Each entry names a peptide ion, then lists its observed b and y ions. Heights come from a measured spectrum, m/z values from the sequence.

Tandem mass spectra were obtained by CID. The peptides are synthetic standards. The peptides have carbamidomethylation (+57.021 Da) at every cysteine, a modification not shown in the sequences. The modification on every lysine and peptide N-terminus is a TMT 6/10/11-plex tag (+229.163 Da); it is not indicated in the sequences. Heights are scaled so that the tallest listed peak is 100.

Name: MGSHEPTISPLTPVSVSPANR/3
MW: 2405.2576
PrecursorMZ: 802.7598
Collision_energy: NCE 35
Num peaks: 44
321.665 2 b4 2+
365.696 1 y7 2+
386.186 8 b5 2+
418.232 1 b2
434.713 3 b6 2+
457.252 11 y4
463.756 11 y9 2+
485.237 10 b7 2+
544.284 20 y5
570.822 2 y11 2+
642.323 9 b4
643.352 11 y6
662.865 7 y13 2+
690.363 5 b11 2+
719.407 9 y14 2+
730.384 23 y7
740.887 42 b12 2+
769.930 2 y15 2+
771.366 56 b5
818.457 20 y16 2+
829.453 8 y8
838.948 8 b14 2+
868.418 2 b6
882.464 5 b15 2+
882.978 7 y17 2+
926.505 100 y9
931.998 6 b16 2+
951.508 2 y18 2+
969.466 3 b7
975.514 13 b17 2+
995.024 1 y19 2+
1023.534 1 y20 2+
1024.040 3 b18 2+
1027.553 20 y10
1059.559 1 b19 2+
1082.550 13 b8
1140.637 4 y11
1169.582 20 b9
1237.690 37 y12
1324.722 20 y13
1379.719 2 b11
1437.806 3 y14
1480.767 5 b12
1635.906 1 y16

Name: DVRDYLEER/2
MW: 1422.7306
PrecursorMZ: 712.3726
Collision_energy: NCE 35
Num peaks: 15
273.648 2 y4 2+
304.162 21 y2
345.197 12 b1
433.204 1 y3
444.266 1 b2
540.278 100 y8 2+
546.288 1 y4
560.795 2 b7 2+
600.367 3 b3
625.317 4 b8 2+
824.378 7 y6
991.541 2 b6
1079.548 11 y8
1120.584 18 b7
1249.626 7 b8

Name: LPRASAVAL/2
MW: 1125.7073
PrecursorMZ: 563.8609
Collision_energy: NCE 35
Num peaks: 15
203.139 6 y2
334.226 2 b4 2+
343.254 25 b1
344.211 3 y7 2+
377.742 5 b5 2+
413.261 18 b6 2+
440.307 3 b2
462.795 58 b7 2+
498.314 100 b8 2+
596.408 2 b3
754.477 1 b5
784.468 61 y8
825.514 7 b6
924.583 17 b7
995.620 8 b8

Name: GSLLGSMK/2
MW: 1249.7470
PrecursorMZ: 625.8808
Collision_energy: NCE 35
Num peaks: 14
287.192 10 b1
374.224 29 b2
376.276 34 y1
487.308 60 b3
507.316 20 y2
594.348 26 y3
600.392 64 b4
651.370 100 y4
657.413 20 b5
744.445 20 b6
764.454 52 y5
875.486 16 b7
877.538 18 y6
964.570 14 y7

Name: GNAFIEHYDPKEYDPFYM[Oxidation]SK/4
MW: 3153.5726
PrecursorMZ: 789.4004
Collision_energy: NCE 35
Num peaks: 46
376.276 7 y1
387.207 3 y4 2+
463.308 12 y2
472.272 3 b3
499.766 25 b7 2+
509.267 8 y6 2+
566.781 4 y7 2+
577.647 3 b11 3+
581.298 13 b8 2+
610.343 11 y3
619.340 8 b4
620.661 11 b12 3+
626.995 1 y11 3+
638.812 55 b9 2+
648.313 1 y8 2+
665.338 3 y12 3+
675.016 11 b13 3+
687.338 3 b10 2+
712.834 100 y9 2+
719.692 3 y13 3+
732.424 11 b5
745.709 5 b15 3+
765.378 13 y14 3+
773.406 72 y4
794.732 9 b16 3+
849.086 16 b17 3+
861.467 25 b6
865.967 1 b11 2+
891.463 3 y10 2+
898.098 9 b18 3+
920.475 3 y5
927.109 3 b19 3+
930.488 3 b12 2+
939.989 40 y11 2+
956.803 1 y19 3+
997.503 13 y12 2+
998.526 8 b7
1012.020 4 b13 2+
1017.528 41 y6
1069.533 35 b14 2+
1079.034 7 y13 2+
1132.555 1 y7
1147.564 3 y14 2+
1191.594 7 b16 2+
1273.126 1 b17 2+
1276.616 4 b9

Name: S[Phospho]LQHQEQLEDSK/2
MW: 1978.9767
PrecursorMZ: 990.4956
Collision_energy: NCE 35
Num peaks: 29
376.276 18 y1
397.169 4 b1
463.308 100 y2
474.764 2 y6 2+
578.335 17 y3
603.314 3 y8 2+
637.311 2 b8 2+
638.311 12 b3
671.844 3 y9 2+
701.832 22 b9 2+
707.377 13 y4
759.345 2 b10 2+
775.370 11 b4
792.415 4 y11 2+
802.861 34 b11 2+
820.461 17 y5
903.429 15 b5
948.520 20 y6
1032.471 9 b6
1077.562 17 y7
1160.530 4 b7
1205.621 15 y8
1273.614 5 b8
1342.680 26 y9
1402.656 8 b9
1470.739 7 y10
1517.683 34 b10
1583.823 9 y11
1604.715 1 b11